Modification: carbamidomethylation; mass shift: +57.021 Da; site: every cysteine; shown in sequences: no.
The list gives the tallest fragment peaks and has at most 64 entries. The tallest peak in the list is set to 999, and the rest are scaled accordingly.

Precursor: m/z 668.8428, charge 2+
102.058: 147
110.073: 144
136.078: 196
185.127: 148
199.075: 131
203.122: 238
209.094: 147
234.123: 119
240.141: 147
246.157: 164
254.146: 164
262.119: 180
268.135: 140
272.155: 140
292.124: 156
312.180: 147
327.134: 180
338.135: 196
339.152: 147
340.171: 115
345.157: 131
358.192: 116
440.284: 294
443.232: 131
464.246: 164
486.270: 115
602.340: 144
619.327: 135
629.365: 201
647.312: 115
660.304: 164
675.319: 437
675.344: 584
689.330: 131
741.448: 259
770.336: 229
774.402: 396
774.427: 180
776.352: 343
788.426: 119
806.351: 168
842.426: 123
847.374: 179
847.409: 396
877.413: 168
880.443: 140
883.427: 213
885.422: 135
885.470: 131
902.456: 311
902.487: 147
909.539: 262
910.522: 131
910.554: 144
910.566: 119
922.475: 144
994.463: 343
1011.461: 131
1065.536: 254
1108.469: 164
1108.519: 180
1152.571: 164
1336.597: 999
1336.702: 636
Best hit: IASYQVGNELSR, 0.90
PTMs: none; Elemental formula: C57H93N17O20; Cleavages seen: 5 of 11; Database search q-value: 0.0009; Neutral mass: 1335.671 Da
Explained peaks: 136.078 -> immonium Y; 185.127 -> b2; 254.146 -> b3-H2O; 443.232 -> y8-NH3++; 486.270 -> y4-H2O; 675.344 -> y6; 774.402 -> y7; 902.456 -> y8; 1065.536 -> y9; 1152.571 -> y10

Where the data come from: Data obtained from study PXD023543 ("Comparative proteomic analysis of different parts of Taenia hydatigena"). Sample organism: Taenia hydatigena. The enzyme used for digestion was trypsin. MS/MS acquired on TripleTOF 5600.